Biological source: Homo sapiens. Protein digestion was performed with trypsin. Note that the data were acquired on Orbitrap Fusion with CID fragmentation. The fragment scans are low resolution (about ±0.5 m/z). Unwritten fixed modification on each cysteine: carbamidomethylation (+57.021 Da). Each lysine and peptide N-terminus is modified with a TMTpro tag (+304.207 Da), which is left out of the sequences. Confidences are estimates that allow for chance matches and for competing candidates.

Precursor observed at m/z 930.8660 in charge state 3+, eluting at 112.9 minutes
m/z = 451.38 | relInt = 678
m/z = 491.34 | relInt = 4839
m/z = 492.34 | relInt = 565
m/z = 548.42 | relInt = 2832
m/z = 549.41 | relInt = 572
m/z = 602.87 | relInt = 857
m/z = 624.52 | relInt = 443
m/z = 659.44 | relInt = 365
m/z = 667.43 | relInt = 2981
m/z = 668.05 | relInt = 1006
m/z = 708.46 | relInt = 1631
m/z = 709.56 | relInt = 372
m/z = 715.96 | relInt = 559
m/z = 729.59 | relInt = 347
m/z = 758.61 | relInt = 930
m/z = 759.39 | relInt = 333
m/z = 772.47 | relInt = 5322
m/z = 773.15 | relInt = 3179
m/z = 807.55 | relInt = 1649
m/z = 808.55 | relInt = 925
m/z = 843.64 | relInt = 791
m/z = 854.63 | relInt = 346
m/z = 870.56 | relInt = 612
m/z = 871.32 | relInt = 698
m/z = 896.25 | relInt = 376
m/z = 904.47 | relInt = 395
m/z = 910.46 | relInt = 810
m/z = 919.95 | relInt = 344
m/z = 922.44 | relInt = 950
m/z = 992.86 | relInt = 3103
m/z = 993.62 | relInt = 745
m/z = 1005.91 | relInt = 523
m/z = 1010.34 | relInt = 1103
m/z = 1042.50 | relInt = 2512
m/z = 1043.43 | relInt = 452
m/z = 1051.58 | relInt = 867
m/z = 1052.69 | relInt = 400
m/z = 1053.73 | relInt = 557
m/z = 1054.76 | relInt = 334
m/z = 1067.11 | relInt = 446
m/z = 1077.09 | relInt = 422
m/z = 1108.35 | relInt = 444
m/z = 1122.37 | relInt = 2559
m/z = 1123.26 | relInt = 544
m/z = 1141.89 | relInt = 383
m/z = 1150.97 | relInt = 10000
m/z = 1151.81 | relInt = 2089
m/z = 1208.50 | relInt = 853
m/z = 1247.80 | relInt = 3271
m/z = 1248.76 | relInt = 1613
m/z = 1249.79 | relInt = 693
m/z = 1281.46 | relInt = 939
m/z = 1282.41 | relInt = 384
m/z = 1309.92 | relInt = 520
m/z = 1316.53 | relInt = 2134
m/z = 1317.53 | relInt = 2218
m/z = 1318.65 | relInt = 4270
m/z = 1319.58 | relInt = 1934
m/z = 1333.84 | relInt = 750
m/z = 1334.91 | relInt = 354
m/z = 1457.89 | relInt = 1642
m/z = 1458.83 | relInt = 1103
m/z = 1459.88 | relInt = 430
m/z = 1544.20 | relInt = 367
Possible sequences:
1. ADPAIKEPLPVEDVCPK, 0.99
Modifications: only the fixed ones
Calculated mass: 2789.5819 Da
Species: Homo sapiens
Order not shown by the fragments: P3-A4, P10-V11
Peak annotations: 451.38 = y1 +K, 548.42 = y2 +P, 708.46 = y3 +C, 807.55 = y4 +V, 922.44 = y5 +D, 1051.58 = y6 +E, 1247.80 = y8 +PV, 624.52 = y8²⁺, 1457.89 = y10 +PL, 729.59 = y10²⁺, 1010.34 = y12²⁺ +KE, 1150.97 = y15²⁺ +PAI, 1208.50 = y16²⁺ +D, 491.34 = b2 +AD, 659.44 = b4 +PA, 772.47 = b5 +I, 602.87 = b6²⁺ +K, 1333.84 = b7 +E, 667.43 = b7²⁺, 715.96 = b8²⁺ +P, 870.56 = b11²⁺ +LPV, 992.86 = b13²⁺ +ED, 1042.50 = b14²⁺ +V, 1122.37 = b15²⁺ +C, 904.47 = y5-H2O, 1141.89 = y15-H2O²⁺, 492.34 = b2 13C, 549.41 = y2 13C, 709.56 = y3 13C, 808.55 = y4 13C, 1052.69 = y6 13C, 1248.76 = y8 13C, 1334.91 = b7 13C, 1458.83 = y10 13C